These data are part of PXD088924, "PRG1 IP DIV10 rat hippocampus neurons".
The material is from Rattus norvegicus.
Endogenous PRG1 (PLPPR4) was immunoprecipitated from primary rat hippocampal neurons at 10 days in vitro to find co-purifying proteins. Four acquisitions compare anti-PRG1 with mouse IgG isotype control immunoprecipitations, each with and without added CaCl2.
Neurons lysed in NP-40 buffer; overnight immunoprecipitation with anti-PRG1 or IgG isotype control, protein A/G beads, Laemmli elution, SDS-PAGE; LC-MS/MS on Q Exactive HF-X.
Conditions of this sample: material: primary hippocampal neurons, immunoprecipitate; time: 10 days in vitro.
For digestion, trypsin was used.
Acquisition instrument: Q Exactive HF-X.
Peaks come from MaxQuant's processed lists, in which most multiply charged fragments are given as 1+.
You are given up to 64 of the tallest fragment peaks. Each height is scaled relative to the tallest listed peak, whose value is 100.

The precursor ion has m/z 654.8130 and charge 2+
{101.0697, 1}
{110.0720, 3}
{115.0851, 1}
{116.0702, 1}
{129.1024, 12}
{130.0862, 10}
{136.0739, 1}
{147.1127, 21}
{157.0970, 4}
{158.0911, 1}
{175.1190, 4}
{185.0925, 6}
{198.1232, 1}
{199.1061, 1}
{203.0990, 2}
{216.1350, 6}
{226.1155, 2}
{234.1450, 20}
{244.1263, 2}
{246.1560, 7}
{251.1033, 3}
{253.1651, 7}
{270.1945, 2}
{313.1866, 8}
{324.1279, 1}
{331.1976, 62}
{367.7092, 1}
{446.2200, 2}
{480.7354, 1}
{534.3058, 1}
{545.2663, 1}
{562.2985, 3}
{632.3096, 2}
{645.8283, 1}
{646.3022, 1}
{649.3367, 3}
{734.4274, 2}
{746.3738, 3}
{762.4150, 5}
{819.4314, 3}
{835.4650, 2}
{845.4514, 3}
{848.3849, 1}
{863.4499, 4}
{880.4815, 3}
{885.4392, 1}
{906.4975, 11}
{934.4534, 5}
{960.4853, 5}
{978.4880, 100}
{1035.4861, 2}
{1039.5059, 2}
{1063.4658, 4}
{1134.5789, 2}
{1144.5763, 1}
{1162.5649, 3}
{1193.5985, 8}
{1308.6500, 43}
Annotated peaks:
175.12,y1+
246.16,y2+
746.37,y6+
1193.60,y9+
1063.47,b8+
158.09,y1-NH3+
885.44,y7-NH3+
251.10,a2+
646.30,parent-NH3++
101.07,imm(Q)
136.07,imm(Y)
Call: DYQRELEEAR - 90%
PTMs: none
Theoretical neutral mass: 1307.6106 Da
Intensity explained: 9%
Observed mass: 1307.611 Da
Order taken from the database: Y2-R4, E5-E8